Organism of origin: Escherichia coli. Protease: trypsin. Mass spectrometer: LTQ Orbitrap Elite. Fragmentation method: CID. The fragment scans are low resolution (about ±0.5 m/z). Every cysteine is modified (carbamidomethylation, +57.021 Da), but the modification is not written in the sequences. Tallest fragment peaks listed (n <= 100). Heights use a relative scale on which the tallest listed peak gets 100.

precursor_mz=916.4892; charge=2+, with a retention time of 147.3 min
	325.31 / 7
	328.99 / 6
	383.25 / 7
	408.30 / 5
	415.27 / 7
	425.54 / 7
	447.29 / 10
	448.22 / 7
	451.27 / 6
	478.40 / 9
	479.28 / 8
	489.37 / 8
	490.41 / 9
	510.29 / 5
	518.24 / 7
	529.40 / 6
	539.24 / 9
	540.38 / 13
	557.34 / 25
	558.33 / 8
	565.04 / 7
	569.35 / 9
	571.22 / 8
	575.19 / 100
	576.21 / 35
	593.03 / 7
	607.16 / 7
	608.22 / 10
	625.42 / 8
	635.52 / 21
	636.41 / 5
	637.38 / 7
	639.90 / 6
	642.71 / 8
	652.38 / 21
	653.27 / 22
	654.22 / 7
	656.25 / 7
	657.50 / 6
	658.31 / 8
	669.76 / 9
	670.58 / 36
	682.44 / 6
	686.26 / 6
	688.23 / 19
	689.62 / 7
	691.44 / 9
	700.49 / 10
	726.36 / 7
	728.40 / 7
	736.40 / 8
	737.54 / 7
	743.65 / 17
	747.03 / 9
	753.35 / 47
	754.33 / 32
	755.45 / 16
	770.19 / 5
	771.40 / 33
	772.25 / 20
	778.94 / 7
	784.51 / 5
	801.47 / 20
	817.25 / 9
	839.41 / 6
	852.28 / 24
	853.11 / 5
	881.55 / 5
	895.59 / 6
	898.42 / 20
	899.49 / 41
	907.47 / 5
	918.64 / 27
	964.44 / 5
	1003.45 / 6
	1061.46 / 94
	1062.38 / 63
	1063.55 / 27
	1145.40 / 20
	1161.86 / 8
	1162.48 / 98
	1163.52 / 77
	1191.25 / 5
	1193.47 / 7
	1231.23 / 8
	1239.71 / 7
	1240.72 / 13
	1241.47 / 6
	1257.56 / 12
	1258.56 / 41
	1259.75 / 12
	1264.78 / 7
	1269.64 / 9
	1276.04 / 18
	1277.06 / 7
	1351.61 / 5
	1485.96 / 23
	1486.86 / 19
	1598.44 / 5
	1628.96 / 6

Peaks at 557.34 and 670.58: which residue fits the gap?
The distance between the peaks is 113.24, which fits the residue mass of leucine or isoleucine (L/I), 113.08.

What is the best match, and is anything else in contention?
MTNPLLTPFELPPFSK (99%)

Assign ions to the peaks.
y5 (575.19), y10 (1162.48), y9 (1061.46), y10 iso1 (1163.52), y9 iso1 (1062.38), b7-H2O (753.35), b6 (670.58), y5 iso1 (576.21), b7 (771.40), b5 (557.34), y13 (1485.96), b6-NH3 (653.27), b6-H2O (652.38), b7 iso1 (772.25), y13 iso1 (1486.86), y6 (688.23), y13 2+ (743.65), b11-NH3 (1240.72), b5-NH3 (540.38), b11 (1257.56), y7 (817.25), b5-H2O (539.24), y4 (478.40), b11-H2O (1239.71), b6-NH3 iso1 (654.22), a5 (529.40), b3-H2O (328.99), p-H2O 2+ (907.47), y8 (964.44)

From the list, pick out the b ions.
b5, b6, b7 and b11.

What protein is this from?
Oligopeptidase A (prlC, P27298), residues 1 to 16.

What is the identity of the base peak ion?
m/z 575.19 is identified as y5, representing the last 5 residues (PPFSK), charge 1+.